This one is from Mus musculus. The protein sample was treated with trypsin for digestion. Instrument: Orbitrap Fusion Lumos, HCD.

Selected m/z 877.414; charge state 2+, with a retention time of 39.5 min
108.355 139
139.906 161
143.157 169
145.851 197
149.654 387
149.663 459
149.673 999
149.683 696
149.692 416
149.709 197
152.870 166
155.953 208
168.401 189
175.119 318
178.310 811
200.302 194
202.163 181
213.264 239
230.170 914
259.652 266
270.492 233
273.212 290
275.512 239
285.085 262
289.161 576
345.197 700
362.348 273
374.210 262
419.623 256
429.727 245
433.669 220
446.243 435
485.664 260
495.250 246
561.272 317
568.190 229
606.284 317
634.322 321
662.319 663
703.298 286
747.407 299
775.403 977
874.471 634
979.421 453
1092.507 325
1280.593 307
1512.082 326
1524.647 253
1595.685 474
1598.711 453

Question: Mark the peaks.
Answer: 175.12 y_1 | 289.16 y_3 | 606.28 y_6 | 979.42 y_9 | 1092.51 y_10 | 1280.59 y_12 | 345.20 b_1 | 561.27 b_3 | 662.32 b_4 | 775.40 b_5 | 874.47 b_6 | 703.30 y_7-NH3 | 446.24 a_2 | 634.32 a_4 | 747.41 a_5 | 230.17 tag ion

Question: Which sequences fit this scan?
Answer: [+229.1629]-DESTIVC[+57.0215]NTSEGGR
Confidence: secure, 99%